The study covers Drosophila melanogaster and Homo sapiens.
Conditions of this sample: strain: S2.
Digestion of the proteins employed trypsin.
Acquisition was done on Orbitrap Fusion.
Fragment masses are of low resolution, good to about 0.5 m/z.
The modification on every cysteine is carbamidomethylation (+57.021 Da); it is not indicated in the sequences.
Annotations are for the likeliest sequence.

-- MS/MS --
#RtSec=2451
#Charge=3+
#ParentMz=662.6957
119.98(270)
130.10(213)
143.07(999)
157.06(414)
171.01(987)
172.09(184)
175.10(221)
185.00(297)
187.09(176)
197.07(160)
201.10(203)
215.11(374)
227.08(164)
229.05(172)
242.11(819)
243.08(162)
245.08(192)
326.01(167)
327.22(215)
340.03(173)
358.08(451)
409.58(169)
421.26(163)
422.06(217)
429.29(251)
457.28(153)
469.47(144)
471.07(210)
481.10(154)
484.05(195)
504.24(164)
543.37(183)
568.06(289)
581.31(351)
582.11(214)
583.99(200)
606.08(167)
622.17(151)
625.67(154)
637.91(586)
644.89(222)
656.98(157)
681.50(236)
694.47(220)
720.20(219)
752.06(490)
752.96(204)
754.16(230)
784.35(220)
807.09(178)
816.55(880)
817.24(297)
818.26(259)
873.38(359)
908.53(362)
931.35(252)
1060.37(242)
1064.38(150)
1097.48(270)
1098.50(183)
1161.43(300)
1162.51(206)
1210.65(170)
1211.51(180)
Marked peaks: 175.10: y1, 568.06: y4, 818.26: y6, 409.58: y6(2+), 931.35: y7, 1060.37: y8, 1161.43: y9, 581.31: y9(2+), 637.91: y10(2+), 694.47: y11(2+), 752.06: y12(2+), 816.55: y13(2+), 873.38: y14(2+), 908.53: y15(2+), 606.08: y15(3+), 171.01: b2, 242.11: b3, 484.05: b5, 143.07: a2, 119.98: imm F, 1162.51: y9 13C
Putative peptide: GLALEDIITELHLFVM(ox)R (confidence 99%)
Modified residues: oxidation on M16 | Formula: C90H148N22O26S | Calculated monoisotopic mass: 1985.0656 Da | Precursor mass error: -0.2 ppm | Matched intensity: 49% | Bonds covered: 12 of 16 | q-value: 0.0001 | From protein: Activator 1 subunit 5 (RfC3, Q9VKW3) | Protein positions: 266-282